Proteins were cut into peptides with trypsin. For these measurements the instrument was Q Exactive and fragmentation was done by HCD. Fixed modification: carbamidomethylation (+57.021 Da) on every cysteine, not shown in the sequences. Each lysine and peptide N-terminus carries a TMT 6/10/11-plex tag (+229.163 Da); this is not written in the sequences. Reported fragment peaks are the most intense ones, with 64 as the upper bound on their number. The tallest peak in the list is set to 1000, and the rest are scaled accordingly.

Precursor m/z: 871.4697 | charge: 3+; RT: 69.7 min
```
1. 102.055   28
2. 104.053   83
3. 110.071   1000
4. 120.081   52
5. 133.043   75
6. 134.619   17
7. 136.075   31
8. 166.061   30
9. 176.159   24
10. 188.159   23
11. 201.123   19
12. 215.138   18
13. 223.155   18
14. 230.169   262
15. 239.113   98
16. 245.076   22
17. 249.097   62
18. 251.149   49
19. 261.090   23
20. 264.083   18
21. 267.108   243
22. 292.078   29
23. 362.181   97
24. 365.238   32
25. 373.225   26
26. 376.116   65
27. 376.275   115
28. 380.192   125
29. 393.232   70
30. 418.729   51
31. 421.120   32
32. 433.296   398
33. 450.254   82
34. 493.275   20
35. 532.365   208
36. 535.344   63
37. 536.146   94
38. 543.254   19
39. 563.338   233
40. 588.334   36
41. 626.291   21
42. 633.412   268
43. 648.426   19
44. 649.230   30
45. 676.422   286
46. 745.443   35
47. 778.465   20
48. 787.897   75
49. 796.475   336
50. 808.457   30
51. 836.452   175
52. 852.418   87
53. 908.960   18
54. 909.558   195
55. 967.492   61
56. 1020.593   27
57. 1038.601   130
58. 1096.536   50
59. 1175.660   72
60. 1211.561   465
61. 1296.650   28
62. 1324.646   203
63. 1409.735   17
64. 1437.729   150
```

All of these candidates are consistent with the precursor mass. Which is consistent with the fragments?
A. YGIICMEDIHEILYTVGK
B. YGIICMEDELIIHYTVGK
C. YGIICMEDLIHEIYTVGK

Option C. Ion matches (b and y): 17 for A, 14 for B and 22 for C.

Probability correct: 99%
Interpreted peaks: 102.055 is imm E | 104.053 is imm M | 110.071 is imm H | 133.043 is imm C(cam) | 136.075 is imm Y | 201.123 is int(TV) | 223.155 is int(IH-CO) | 230.169 is tag ion | 239.113 is int(HE-CO) | 245.076 is int(ED) | 249.097 is int(HE-H2O) | 251.149 is int(IH) | 261.090 is int(ME) | 264.083 is int(CM-CO) | 267.108 is int(HE) | 292.078 is int(CM) | 362.181 is int(IHE-H2O) | 365.238 is a1 | 376.116 is int(MED) | 376.275 is y1 | 380.192 is int(IHE) | 393.232 is b1 | 421.120 is int(CME) | 433.296 is y2 | 450.254 is b2 | 493.275 is int(LIHE) | 532.365 is y3 | 535.344 is a3 | 536.146 is int(CMED) | 543.254 is int(HEIY) | 563.338 is b3 | 588.334 is y8++ | 633.412 is y4 | 648.426 is a4 | 676.422 is b4 | 778.465 is y5-H2O | 787.897 is b11++ | 796.475 is y5 | 808.457 is a5 | 836.452 is b5 | 852.418 is b12++ | 908.960 is b13++ | 909.558 is y6 | 967.492 is b6 | 1020.593 is y7-H2O | 1038.601 is y7 | 1096.536 is b7 | 1175.660 is y8 | 1211.561 is b8 | 1296.650 is a9 | 1324.646 is b9 | 1409.735 is a10 | 1437.729 is b10